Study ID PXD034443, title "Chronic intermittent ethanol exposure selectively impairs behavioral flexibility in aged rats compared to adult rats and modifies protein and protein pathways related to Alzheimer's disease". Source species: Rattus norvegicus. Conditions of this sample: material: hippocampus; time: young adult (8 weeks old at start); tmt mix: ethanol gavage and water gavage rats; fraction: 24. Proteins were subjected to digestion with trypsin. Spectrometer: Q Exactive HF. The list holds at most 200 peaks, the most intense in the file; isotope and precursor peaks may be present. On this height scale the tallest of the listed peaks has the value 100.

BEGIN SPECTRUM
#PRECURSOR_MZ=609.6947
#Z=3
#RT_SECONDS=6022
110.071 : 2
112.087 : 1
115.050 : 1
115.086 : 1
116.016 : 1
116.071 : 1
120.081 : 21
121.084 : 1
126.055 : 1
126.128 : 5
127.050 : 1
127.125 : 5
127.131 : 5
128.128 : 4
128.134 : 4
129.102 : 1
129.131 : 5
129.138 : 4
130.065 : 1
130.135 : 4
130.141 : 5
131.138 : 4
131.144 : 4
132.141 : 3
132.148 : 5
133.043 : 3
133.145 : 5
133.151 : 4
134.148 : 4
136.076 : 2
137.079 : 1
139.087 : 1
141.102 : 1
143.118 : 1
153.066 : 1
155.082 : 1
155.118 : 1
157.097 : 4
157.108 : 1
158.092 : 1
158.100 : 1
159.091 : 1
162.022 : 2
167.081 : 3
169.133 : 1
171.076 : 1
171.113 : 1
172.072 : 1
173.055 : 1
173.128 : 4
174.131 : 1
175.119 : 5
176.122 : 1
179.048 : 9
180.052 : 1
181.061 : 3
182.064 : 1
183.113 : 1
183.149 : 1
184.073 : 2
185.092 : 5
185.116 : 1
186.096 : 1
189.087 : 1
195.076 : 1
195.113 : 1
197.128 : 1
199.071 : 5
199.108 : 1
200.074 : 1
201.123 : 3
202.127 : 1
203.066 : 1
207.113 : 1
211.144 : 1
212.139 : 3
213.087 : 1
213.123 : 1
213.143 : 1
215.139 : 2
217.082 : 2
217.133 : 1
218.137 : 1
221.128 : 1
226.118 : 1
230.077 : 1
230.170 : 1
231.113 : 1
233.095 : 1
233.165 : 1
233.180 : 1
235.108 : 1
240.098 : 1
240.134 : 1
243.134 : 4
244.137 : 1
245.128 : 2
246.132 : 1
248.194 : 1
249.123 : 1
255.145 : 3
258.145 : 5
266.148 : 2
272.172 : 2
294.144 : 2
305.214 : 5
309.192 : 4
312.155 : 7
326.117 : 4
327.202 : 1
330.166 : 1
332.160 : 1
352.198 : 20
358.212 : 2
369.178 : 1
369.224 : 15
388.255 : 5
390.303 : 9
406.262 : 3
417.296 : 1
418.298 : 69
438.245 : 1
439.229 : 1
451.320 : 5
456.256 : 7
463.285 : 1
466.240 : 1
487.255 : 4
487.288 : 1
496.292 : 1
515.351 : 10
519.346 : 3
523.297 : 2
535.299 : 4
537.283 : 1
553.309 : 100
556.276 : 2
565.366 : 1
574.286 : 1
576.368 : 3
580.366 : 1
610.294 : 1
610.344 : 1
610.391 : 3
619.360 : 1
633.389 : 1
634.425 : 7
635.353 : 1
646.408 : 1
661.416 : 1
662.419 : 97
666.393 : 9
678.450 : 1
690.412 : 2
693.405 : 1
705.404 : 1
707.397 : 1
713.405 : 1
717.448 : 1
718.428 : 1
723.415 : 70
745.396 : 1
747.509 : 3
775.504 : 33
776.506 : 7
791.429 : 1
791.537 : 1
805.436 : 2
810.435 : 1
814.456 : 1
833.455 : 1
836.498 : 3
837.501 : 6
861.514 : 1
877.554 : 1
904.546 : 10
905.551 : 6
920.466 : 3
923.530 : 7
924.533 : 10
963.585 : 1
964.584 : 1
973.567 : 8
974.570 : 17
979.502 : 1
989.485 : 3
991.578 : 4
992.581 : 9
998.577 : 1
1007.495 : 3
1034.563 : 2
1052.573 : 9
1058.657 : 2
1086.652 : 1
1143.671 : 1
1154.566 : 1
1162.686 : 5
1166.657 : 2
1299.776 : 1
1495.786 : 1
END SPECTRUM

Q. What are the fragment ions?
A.
ion	m/z
y1+ +R	175.119
y2+ +P	272.172
y3+ +P	369.224
y3++	185.116
y4+ +S	456.256
y5+ +P	553.309
y6+ +L	666.393
y7+ +G	723.415
y8+ +L	836.498
y9+ +S	923.530
y10+ +E	1052.573
b1+ +(tmtpro)-I	418.298
b2+ +P	515.351
b3+ +F	662.419
b4+ +L	775.504
b5+ +E	904.546
b6+ +S	991.578
y1-H2O+	157.108
y1-NH3+	158.092
y2-NH3+	255.145
y3-NH3+	352.198
y4-H2O+	438.245
y4-NH3+	439.229
y5-H2O+	535.299
y10-H2O+	1034.563
b6-H2O+	973.567
b7-H2O+	1086.652
b8-H2O+	1143.671
a1+	390.303
a3+	634.425
a4+	747.509
a6+	963.585
LG-CO internal	143.118
PS-CO internal	157.097
PS-H2O internal	167.081
LG internal	171.113
SL-CO internal	173.128
SL-H2O internal	183.113
LP-CO internal	183.149
PS internal	185.092
ES-CO internal	189.087
PP internal	195.113
ES-H2O internal	199.071
SL internal	201.123
LP internal	211.144
LE-CO internal	215.139
ES internal	217.082
PF-CO internal	217.133
SLG-H2O internal	240.134
LE internal	243.134
PF internal	245.128
SLG internal	258.145
LES-H2O internal	312.155
LES internal	330.166
PFL internal	358.212
PFLE internal	487.255
PFLES internal	574.286
imm. R-NH3	112.087
imm. F	120.081
intact tag	305.214
tag reporter	126.128
tag reporter	127.125
tag reporter	127.131
tag reporter	128.128
tag reporter	128.134
tag reporter	129.131
tag reporter	129.138
tag reporter	130.135
tag reporter	130.141
tag reporter	131.138
tag reporter	131.144
tag reporter	132.141
tag reporter	132.148
tag reporter	133.145
tag reporter	133.151
tag reporter	134.148
imm. F isotope	121.084
PS-CO internal isotope	158.100
SL-CO internal isotope	174.131
y1+ isotope	176.122
PS internal isotope	186.096
ES-H2O internal isotope	200.074
SL internal isotope	202.127
PF-CO internal isotope	218.137
LE internal isotope	244.137
PF internal isotope	246.132
b4+ isotope	776.506
b5+ isotope	905.551
a6+ isotope	964.584

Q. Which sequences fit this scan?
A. (tmtpro)-IPFLESLGLPSPPR
Confidence: 99%

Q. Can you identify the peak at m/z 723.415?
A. The ion observed at m/z 723.415 is y7+. It represents the last 7 residues (GLPSPPR), charge 1+.

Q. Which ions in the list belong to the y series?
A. y1, y2, y3, y4, y5, y6, y7, y8, y9 and y10.